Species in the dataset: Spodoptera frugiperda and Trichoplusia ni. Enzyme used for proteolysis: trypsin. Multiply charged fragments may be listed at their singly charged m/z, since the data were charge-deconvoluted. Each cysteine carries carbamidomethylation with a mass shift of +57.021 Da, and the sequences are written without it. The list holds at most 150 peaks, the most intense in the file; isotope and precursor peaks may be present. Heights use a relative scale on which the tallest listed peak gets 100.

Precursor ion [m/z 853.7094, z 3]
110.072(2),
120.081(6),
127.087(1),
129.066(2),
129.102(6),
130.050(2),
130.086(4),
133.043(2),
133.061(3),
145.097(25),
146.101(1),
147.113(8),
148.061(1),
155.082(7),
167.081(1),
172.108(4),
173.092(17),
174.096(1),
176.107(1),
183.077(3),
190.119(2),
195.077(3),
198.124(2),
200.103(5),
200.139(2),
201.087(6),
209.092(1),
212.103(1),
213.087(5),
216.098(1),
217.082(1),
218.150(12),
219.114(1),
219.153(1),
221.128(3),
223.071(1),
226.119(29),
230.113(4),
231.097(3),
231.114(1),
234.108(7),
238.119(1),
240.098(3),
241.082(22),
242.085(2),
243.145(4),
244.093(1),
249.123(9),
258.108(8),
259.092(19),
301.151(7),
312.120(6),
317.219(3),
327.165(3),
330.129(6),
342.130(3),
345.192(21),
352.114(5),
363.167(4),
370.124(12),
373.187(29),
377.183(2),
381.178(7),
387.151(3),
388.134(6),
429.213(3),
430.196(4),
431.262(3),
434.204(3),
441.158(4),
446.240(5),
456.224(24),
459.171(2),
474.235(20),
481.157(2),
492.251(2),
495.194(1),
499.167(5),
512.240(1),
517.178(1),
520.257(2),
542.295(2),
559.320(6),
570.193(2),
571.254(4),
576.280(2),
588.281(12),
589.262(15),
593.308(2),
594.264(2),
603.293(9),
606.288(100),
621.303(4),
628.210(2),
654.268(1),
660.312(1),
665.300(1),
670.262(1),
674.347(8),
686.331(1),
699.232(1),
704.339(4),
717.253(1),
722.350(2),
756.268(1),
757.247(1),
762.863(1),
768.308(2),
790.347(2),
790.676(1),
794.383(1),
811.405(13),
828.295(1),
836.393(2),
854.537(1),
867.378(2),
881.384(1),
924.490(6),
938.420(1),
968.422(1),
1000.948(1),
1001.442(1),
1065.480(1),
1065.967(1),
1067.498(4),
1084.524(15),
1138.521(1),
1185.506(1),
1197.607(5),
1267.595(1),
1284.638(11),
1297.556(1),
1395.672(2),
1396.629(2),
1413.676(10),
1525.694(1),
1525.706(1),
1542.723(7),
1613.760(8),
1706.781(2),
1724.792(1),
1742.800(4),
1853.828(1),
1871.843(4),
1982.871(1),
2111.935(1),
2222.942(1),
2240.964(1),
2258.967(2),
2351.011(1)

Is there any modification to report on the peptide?
Negative.

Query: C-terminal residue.
It is lysine (K).

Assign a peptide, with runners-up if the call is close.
{"TAQEEEEEAEESICLHDQNVAK": 0.99}

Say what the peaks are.
imm(H)	110.072
y1-H2O	129.102
y1-NH3	130.086
imm(C(cam))	133.043
a2	145.097
a2 iso1	146.101
y1	147.113
b2-H2O	155.082
b2	173.092
b2 iso1	174.096
y2-H2O	200.139
y2	218.150
y2 iso1	219.153
b3	301.151
internal EEA-H2O	312.120
y3	317.219
internal EEA	330.129
internal EEE-H2O	370.124
internal QEE	387.151
internal EEE	388.134
b4	430.196
y4	431.262
internal EEEA	459.171
internal SICL	474.235
internal HDQN	495.194
internal EEEE	517.178
y5-NH3	542.295
y5	559.320
b6-H2O	670.262
y6	674.347
y13-H2O^2	762.863
y7-NH3	794.383
y7	811.405
y8	924.490
y17^2	1000.948
y17^2 iso1	1001.442
y9-NH3	1067.498
y9	1084.524
y20-NH3^2	1185.506
y10	1197.607
y11	1284.638
y12-H2O	1395.672
y12	1413.676
y13-NH3	1525.694
y13	1542.723
y14	1613.760
y15-H2O	1724.792
y15	1742.800
y16-H2O	1853.828
y16	1871.843
y17-H2O	1982.871
y18-H2O	2111.935
y19-H2O	2240.964
y19	2258.967

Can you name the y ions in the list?
y1, y2, y3, y4, y5, y6, y7, y8, y9, y10, y11, y12, y13, y14, y15, y16, y17 and y19.